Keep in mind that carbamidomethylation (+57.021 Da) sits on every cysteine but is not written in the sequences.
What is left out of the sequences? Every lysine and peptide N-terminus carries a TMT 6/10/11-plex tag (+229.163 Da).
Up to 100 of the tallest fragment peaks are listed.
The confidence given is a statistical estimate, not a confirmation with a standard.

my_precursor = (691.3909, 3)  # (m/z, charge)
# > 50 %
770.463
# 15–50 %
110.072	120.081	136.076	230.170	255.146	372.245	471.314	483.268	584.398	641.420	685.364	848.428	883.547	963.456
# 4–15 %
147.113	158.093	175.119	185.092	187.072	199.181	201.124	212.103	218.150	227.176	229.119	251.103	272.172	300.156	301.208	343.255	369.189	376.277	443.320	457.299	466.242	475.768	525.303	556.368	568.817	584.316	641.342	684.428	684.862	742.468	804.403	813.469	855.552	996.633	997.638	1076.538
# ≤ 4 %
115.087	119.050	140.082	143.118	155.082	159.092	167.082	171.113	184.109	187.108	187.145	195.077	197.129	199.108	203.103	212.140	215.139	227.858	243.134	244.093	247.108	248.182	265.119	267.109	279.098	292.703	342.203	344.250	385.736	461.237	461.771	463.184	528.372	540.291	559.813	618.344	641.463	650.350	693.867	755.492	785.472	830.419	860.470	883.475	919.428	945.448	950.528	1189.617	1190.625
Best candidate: AAVLGELLIDYTTPNPR - very strong, 99%
Precursor error: -0.4 ppm
Explained intensity: 71%
Protein: Ubiquitin conjugation factor E4 A (Ube4A, Q9U4F8)
Peaks accounted for: 136.076 (Imm-Y), 143.118 (int. AV-CO), 158.093 (y1-NH3), 171.113 (int. AV), 175.119 (y1), 184.109 (int. PN-CO), 185.092 (int. TT-H2O), 187.072 (int. GE), 199.108 (int. TP), 199.181 (int. LL-CO), 201.124 (int. ID-CO), 203.103 (int. TT), 212.103 (int. PN), 215.139 (int. EL-CO), 227.176 (int. LL), 229.119 (int. ID), 230.170 (cleaved tag), 243.134 (int. EL), 247.108 (int. YT-H2O), 251.103 (int. DY-CO), 255.146 (y2-NH3), 265.119 (int. YT), 272.172 (y2), 279.098 (int. DY), 300.156 (int. LGE), 301.208 (b1), 342.203 (int. LID), 344.250 (a2), 369.189 (y3-NH3), 372.245 (b2), 443.320 (a3), 466.242 (y4-NH3), 471.314 (b3), 483.268 (y4), 584.316 (y5), 584.398 (b4), 641.420 (b5), 685.364 (y6), 742.468 (a6), 770.463 (b6), 830.419 (y7-H2O), 848.428 (y7), 855.552 (a7), 883.547 (b7), 945.448 (y8-H2O), 963.456 (y8), 996.633 (b8), 1076.538 (y9), 1189.617 (y10), 1190.625 (y10 M+1)

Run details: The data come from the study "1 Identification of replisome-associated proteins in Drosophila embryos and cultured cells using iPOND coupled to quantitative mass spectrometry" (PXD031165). Sampled organism(s): Drosophila melanogaster. Recorded for this sample: extract: iPOND streptavidin pull-down of EdU-labelled nascent chromatin; multiplexed conditions: EdU pulse and thymidine chase replicates. Peptides were generated by digestion with trypsin. These are HCD spectra.